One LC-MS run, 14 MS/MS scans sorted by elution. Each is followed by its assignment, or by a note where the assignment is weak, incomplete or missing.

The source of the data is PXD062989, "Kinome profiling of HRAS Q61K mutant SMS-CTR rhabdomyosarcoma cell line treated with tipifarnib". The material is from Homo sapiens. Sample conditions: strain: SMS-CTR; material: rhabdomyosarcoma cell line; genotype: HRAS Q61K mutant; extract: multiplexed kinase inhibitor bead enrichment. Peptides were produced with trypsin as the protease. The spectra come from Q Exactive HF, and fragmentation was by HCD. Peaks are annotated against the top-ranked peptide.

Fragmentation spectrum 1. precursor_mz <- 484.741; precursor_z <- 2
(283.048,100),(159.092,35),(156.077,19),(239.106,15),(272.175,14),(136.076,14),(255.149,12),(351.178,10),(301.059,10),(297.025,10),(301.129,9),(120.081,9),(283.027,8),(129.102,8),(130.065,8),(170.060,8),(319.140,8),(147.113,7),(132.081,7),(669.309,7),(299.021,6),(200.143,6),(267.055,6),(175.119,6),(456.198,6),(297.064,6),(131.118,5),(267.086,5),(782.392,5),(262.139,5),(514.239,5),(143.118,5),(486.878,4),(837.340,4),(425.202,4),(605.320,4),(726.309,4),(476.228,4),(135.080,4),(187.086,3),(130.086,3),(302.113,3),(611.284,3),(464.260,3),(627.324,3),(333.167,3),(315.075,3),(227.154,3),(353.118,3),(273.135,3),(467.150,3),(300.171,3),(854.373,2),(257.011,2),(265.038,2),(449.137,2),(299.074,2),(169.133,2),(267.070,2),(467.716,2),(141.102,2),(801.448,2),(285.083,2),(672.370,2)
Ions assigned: 156.077 -> y1, 319.140 -> y2, 456.198 -> y3, 669.309 -> y5, 782.392 -> y6, 300.171 -> b2, 301.129 -> y2-H2O, 272.175 -> a2, 476.228 -> precursor-NH3^2, 351.178 -> int(NVH), 464.260 -> int(LNVH), 514.239 -> int(NVHY), 136.076 -> immonium Y, 159.092 -> immonium W
Best match: WLNVHYH (confidence 80%)

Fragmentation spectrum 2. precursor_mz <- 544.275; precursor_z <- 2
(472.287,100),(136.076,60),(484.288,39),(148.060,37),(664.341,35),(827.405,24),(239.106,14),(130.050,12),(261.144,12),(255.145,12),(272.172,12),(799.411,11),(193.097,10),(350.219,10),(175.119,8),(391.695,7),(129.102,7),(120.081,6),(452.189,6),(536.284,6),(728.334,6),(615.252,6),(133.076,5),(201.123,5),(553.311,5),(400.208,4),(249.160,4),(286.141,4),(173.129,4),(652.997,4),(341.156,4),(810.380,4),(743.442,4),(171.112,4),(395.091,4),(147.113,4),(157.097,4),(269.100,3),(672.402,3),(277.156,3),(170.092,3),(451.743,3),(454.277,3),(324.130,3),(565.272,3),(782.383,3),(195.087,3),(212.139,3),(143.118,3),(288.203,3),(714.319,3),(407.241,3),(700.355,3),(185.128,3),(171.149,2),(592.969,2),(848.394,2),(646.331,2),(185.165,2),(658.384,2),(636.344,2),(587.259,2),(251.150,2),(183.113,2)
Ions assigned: 148.060 -> y1, 261.144 -> y2, 350.219 -> b3, 407.241 -> b4, 536.284 -> b5, 664.341 -> b6, 827.405 -> b7, 130.050 -> y1-H2O, 646.331 -> b6-H2O, 810.380 -> b7-NH3, 185.165 -> a2, 636.344 -> a6, 799.411 -> a7, 324.130 -> int(HGE), 452.189 -> int(HGEQ), 136.076 -> immonium Y
Best match: VLHGEQYLE (confidence 99%)
Modified residues: none | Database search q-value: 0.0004 | Taxon: Homo sapiens | Order not shown by the fragments: V1-H3

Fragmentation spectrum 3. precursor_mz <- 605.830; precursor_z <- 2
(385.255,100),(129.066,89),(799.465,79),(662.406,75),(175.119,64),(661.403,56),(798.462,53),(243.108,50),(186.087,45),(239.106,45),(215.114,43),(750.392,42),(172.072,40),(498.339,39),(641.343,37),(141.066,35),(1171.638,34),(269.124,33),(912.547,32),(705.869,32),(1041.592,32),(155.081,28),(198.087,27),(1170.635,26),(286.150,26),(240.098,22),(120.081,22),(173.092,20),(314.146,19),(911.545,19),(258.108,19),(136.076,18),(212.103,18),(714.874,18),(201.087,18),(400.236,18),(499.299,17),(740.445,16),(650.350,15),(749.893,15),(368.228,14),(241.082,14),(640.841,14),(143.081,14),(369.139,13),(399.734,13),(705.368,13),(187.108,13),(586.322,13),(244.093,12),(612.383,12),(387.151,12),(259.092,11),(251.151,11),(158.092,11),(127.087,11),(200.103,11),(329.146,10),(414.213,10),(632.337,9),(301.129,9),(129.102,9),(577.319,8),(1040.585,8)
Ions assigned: 175.119 -> y1, 499.299 -> y5, 612.383 -> y6, 740.445 -> y7, 244.093 -> b2, 158.092 -> y1-NH3, 215.114 -> y2-NH3
Best match: NENLQLGPLGR (confidence 80%)

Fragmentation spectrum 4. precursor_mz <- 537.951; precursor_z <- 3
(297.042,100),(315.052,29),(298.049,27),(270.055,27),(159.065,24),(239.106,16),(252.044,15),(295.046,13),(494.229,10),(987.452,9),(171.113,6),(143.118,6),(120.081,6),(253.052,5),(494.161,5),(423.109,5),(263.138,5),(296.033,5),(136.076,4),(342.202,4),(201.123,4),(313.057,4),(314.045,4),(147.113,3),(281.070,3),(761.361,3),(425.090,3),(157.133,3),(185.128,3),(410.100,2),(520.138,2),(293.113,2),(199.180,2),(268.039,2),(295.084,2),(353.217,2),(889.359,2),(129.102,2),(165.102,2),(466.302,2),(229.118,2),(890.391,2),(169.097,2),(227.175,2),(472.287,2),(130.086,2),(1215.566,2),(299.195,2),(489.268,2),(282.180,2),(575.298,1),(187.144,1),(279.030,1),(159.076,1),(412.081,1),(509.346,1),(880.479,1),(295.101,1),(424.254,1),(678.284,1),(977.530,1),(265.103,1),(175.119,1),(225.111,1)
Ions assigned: 147.113 -> y1, 575.298 -> y4, 761.361 -> y6, 987.452 -> y8, 494.229 -> y8^2, 1215.566 -> y10, 171.113 -> b2, 129.102 -> y1-H2O, 130.086 -> y1-NH3, 143.118 -> a2, 136.076 -> immonium Y
Best match: VAILDLPEGEHQYK (confidence 90%)
Modified residues: none | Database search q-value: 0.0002 | Order not shown by the fragments: V1-A2, D5-L6, P7-E8, G9-E10, H11-Y13

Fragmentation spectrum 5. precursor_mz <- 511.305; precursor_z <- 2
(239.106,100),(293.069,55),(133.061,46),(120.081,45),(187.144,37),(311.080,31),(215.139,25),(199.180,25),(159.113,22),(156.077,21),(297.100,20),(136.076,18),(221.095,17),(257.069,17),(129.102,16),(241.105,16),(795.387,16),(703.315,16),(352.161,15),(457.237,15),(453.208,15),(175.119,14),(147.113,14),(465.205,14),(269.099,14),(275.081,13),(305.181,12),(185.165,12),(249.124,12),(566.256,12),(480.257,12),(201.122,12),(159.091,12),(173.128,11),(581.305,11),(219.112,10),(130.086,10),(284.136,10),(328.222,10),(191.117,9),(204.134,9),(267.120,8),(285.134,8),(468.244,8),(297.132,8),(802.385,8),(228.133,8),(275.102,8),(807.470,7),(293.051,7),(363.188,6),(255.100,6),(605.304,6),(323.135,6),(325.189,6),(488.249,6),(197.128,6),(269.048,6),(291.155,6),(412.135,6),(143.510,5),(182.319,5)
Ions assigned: 156.077 -> y1, 284.136 -> y3, 480.257 -> y5, 581.305 -> y6, 291.155 -> y6^2, 807.470 -> y8, 215.139 -> b2, 328.222 -> b3, 197.128 -> b2-H2O, 187.144 -> a2
Best match: TLLLTPVGAH (confidence 80%)

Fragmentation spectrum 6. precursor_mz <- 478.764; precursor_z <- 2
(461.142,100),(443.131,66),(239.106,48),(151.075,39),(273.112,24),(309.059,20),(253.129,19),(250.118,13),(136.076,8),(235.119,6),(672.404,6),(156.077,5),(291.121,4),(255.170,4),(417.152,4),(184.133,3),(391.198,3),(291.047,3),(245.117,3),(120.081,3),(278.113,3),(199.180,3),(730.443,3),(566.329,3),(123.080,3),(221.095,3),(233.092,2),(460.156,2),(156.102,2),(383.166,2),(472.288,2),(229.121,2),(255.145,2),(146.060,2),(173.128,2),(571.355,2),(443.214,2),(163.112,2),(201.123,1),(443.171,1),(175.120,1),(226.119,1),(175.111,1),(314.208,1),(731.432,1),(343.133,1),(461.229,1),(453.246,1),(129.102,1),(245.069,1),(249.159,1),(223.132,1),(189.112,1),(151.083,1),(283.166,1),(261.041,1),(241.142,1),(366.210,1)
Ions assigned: 156.077 -> y1, 253.129 -> y2, 366.210 -> y3, 453.246 -> y4, 566.329 -> y5, 278.113 -> b2, 391.198 -> b3, 235.119 -> y2-H2O, 250.118 -> a2, 136.076 -> immonium Y
Best match: NYLLSLPH (confidence 80%)

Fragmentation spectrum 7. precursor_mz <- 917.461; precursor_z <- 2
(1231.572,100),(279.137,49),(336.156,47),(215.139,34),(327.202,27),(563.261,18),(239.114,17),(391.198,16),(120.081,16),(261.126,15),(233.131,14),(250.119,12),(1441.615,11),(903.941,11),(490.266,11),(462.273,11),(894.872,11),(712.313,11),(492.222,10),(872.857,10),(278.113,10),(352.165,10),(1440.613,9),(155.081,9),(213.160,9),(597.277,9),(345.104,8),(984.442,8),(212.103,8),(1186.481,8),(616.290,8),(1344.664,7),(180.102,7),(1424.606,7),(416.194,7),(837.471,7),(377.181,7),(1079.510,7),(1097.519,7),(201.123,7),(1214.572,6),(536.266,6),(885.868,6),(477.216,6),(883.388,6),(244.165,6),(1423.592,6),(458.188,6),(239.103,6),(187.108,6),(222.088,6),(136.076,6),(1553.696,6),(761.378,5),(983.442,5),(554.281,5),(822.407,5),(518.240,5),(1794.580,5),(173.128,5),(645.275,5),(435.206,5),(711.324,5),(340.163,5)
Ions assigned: 761.378 -> y6, 1231.572 -> y10, 616.290 -> y10^2, 1344.664 -> y11, 213.160 -> b2, 327.202 -> b3, 490.266 -> b4, 462.273 -> a4, 340.163 -> int(PQN), 377.181 -> int(VNY), 391.198 -> int(NYL), 136.076 -> immonium Y
Best match: IVNYLPQNMTQDELR (confidence 75%)

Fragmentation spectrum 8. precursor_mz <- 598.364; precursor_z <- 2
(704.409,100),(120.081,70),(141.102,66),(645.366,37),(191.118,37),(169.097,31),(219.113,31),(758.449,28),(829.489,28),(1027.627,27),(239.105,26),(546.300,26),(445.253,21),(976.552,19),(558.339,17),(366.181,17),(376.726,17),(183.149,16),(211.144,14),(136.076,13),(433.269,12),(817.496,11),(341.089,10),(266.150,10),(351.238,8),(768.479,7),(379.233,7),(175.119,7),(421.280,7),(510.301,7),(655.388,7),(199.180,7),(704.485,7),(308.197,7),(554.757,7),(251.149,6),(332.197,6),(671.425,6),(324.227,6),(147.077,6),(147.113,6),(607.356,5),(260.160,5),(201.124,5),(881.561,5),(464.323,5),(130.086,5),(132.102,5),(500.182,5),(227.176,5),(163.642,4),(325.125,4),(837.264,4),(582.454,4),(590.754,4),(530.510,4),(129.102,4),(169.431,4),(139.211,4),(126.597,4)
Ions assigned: 147.077 -> y1, 260.160 -> y2, 510.301 -> y4, 607.356 -> y5, 704.409 -> y6, 817.496 -> y7, 1027.627 -> y9, 169.097 -> b2, 266.150 -> b3, 379.233 -> b4, 141.102 -> a2, 351.238 -> a4, 308.197 -> int(PPI), 324.227 -> int(PIL), 421.280 -> int(PPIL), 445.253 -> int(LPPH), 558.339 -> int(PPHLL), 655.388 -> int(PILPPH)
Best match: APPILPPHLLQ (confidence 99%)
Modified residues: none | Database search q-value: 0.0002 | Taxon: Homo sapiens | Order not shown by the fragments: A1-P2, H8-L9

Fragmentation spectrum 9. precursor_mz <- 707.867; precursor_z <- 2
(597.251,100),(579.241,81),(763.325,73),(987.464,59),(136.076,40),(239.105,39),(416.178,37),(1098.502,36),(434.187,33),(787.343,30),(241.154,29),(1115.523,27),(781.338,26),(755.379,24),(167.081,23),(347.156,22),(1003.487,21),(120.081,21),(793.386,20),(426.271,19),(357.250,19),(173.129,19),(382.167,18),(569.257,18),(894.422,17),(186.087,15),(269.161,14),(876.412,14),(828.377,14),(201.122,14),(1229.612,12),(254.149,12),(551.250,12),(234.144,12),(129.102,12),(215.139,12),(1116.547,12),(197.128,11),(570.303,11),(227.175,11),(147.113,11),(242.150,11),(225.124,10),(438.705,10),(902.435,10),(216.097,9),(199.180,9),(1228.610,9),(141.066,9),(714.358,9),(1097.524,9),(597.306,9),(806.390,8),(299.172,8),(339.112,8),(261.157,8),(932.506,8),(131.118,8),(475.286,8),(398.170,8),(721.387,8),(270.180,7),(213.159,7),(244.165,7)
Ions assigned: 269.161 -> y2, 570.303 -> y5, 714.358 -> y7, 902.435 -> y9, 1003.487 -> y10, 186.087 -> b3, 299.172 -> b4, 120.081 -> immonium F
Best match: GGALLTSTSGPGFHL (confidence 85%)
Modified residues: none | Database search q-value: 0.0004 | Taxon: Homo sapiens | Order not shown by the fragments: G1-A3, S7-T8, S9-G10, P11-F13, H14-L15

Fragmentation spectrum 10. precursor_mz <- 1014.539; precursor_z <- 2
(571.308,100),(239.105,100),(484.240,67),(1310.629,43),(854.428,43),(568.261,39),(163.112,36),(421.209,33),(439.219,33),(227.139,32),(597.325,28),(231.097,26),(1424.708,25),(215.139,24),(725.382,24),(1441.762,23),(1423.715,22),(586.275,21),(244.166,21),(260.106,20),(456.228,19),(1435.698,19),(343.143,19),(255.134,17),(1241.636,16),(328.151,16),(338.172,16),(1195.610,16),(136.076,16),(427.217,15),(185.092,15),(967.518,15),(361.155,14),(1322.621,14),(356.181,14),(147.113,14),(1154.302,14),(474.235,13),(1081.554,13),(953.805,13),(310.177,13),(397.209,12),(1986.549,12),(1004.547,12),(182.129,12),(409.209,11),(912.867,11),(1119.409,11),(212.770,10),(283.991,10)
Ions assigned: 147.113 -> y1, 244.166 -> y2, 571.308 -> y5, 1241.636 -> y11, 1441.762 -> y13, 260.106 -> b2, 361.155 -> b3, 474.235 -> b4, 227.139 -> y2-NH3, 343.143 -> b3-H2O, 456.228 -> b4-H2O, 328.151 -> int(PET), 427.217 -> int(VPET)
Best match: MQTLLTVTQNVEVPETPK (confidence 90%)
Modified residues: none | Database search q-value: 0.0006 | Taxon: Homo sapiens | Order not shown by the fragments: M1-Q2, T6-V7, T8-V13, P14-T16

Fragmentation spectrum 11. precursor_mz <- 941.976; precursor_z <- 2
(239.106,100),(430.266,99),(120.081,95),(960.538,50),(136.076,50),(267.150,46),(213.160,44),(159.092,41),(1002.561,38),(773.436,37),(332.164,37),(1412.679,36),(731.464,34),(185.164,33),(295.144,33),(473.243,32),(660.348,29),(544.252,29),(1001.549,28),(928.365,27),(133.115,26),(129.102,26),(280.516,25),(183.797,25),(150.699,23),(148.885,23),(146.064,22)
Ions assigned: 430.266 -> y4, 660.348 -> y6, 773.436 -> y7, 1001.549 -> y9, 295.144 -> b2, 129.102 -> y1-H2O, 267.150 -> a2, 120.081 -> immonium F
Best match: FFSNATDVEVLTEPVSK (confidence 90%)
Modified residues: none | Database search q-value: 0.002 | Taxon: Homo sapiens | Order not shown by the fragments: S3-V8, E9-V10, T12-E13, P14-K17

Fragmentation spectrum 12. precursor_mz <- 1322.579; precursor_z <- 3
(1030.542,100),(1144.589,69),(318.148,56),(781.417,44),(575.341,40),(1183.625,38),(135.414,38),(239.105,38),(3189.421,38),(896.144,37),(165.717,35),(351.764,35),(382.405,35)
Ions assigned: 575.341 -> y5, 1030.542 -> y9, 1144.589 -> y10, 318.148 -> b3
Best match: M(ox)AVESPSDSAENGQQIMDEPMGEEEINPQTEEVSIK picked at isotope +1 (confidence 25%); or M(ox)AVESPSDSAEN(deam)GQQIMDEPMGEEEINPQTEEVSIK (confidence 25%)
A deamidated peptide is hard to tell from a heavier isotope of the unmodified one.

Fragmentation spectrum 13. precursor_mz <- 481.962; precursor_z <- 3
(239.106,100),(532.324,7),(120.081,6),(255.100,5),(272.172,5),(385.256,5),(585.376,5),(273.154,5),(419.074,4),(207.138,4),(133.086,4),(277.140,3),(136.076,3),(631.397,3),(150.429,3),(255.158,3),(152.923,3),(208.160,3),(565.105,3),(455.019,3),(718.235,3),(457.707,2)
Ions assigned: 272.172 -> y2, 385.256 -> y3, 532.324 -> y4, 631.397 -> y5, 585.376 -> b5, 120.081 -> immonium F
Best match: KPVIFLDVFLPR (confidence 90%)
Modified residues: none | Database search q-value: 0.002 | Taxon: Homo sapiens | Order not shown by the fragments: K1-F5, L6-D7, P11-R12

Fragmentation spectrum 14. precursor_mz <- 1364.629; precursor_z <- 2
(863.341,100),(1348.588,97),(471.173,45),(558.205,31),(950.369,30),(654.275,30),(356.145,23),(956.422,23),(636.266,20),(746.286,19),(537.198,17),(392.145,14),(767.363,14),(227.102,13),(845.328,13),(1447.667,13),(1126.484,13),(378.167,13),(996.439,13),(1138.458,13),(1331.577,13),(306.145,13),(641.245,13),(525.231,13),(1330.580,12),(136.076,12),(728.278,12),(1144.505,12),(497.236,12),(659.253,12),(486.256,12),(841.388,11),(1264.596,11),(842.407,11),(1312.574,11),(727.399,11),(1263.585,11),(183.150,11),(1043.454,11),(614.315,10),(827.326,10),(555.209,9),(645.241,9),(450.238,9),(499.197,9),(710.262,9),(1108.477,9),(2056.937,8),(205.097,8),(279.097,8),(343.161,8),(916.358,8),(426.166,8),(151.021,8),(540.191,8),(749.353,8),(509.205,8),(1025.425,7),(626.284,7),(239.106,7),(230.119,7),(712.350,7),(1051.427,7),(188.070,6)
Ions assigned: 205.097 -> y1, 306.145 -> y2, 863.341 -> y7, 950.369 -> y8, 1051.427 -> y9, 1138.458 -> y10, 1348.588 -> y12, 1447.667 -> y13, 392.145 -> b3, 555.209 -> b4, 654.275 -> b5, 767.363 -> b6, 996.439 -> b8, 845.328 -> y7-H2O, 1330.580 -> y12-H2O, 537.198 -> b4-H2O, 636.266 -> b5-H2O, 749.353 -> b6-H2O, 1263.585 -> b11-H2O, 626.284 -> a5, 227.102 -> int(PE), 279.097 -> int(DY), 343.161 -> int(IND), 356.145 -> int(PEE), 378.167 -> int(DYV), 426.166 -> int(FDY), 471.173 -> int(PEED), 486.256 -> int(PISTS), 525.231 -> int(FDYV), 558.205 -> int(PEEDS), 659.253 -> int(PEEDST), 136.076 -> immonium Y, 1264.596 -> b11-H2O M+1, 1331.577 -> y12-H2O M+1
Best match: EFDYVINDLTAVPISTSPEEDSTW (confidence 99%)
Modified residues: none | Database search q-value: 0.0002 | Taxon: Homo sapiens | Order not shown by the fragments: E1-D3, N7-D8, L9-A11, P13-I14, P18-S22